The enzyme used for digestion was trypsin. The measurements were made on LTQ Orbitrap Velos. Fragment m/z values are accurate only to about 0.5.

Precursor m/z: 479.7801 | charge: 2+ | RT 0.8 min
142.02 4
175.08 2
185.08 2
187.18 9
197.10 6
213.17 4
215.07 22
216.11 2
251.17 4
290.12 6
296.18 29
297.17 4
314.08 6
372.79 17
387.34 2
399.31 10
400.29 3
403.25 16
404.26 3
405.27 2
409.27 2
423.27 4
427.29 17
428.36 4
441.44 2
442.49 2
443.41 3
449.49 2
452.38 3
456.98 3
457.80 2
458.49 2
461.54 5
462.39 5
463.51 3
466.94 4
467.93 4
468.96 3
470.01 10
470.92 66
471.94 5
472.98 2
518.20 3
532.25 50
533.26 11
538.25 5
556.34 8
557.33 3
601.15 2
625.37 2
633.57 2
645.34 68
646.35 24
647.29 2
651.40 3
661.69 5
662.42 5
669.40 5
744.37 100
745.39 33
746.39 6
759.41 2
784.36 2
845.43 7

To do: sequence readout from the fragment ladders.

The precursor at m/z 479.7801 with charge 2+ has a neutral mass of 957.546 Da.

In the y series, reading runs from the C-terminus and begins at water plus a proton (19.018):
y1 175.08: +156.06 = R
y2 290.12: +115.04 = D
y3 403.25: +113.13 = L/I
y4 532.25: +129.00 = E
y5 645.34: +113.09 = L/I
y6 744.37: +99.03 = V
y7 845.43: +101.06 = T
Between the last y ion and the whole peptide (MH+): 113.12 = L/I

The b-ion series, read from the N-terminus, with a start of 1.007 (one proton):
b2 215.07: +214.06 = perhaps D + V, or L/I + T (order unknown)
b4 427.29: +212.22 = perhaps D + P, or L/I + V (order unknown)
b5 556.34: +129.05 = E
b6 669.40: +113.06 = L/I
b7 784.36: +114.96 = D
Gap from the last b ion to MH+ - H2O: 156.18 = R

The peptide that matches is LTVIELDR, with a calculated mass of 957.549 Da. The steps do not tell L from I, so the letters chosen there are not shown by the ladders.

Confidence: 0.99
Assignments: y6 744.37, y5 645.34, precursor-H2O^2+ 470.92, y4 532.25, y6 13C 745.39, b3-H2O 296.18, y5 13C 646.35, b2 215.07, b4 427.29, y6^2+ 372.79, y3 403.25, y4 13C 533.26, a4 399.31, a2 187.18, b5 556.34, y7 845.43, y2 290.12, b2-H2O 197.10, b5-H2O 538.25, b6 669.40, b4 13C 428.36, b6-H2O 651.40, b5 13C 557.33, y3 13C 404.26, b7 784.36, b4-H2O 409.27, y1 175.08